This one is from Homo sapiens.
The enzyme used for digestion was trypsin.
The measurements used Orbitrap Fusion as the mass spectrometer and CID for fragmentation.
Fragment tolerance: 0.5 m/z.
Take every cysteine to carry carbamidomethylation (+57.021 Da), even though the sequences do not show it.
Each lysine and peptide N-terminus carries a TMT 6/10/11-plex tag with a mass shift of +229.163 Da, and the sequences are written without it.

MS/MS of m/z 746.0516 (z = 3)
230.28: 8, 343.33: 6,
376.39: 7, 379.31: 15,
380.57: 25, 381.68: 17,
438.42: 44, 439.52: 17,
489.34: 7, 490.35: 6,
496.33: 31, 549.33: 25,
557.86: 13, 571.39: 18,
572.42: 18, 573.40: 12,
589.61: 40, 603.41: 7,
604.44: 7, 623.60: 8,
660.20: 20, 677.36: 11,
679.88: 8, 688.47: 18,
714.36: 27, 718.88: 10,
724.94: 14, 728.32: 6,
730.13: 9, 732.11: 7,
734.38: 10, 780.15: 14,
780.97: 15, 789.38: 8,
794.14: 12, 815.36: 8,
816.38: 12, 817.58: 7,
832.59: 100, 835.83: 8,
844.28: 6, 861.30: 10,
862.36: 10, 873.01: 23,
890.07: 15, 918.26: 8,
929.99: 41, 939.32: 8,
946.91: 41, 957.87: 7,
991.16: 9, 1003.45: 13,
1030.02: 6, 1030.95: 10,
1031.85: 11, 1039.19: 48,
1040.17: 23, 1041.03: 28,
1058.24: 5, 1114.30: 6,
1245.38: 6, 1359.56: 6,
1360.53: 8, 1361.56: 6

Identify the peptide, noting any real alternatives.
* M[+15.9949]LVSGQGPVMENAQGLGFR | very strong

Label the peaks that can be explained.
mz,ion
379.31,y3
496.33,y9++
549.33,y5
557.86,b9++
571.39,b3-H2O
589.61,b3
623.60,b10++
660.20,y12++
677.36,y6
873.01,b15++
1031.85,b18++

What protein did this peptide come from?
Haloacid dehalogenase-like hydrolase domain-containing 5 (HDHD5, Q9BXW7), residues 134 to 152.

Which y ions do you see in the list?
y3, y5, y6, y9 and y12.

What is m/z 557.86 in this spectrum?
At m/z 557.86: b9++, corresponding to the first 9 residues (MLVSGQGPV), charge 2+.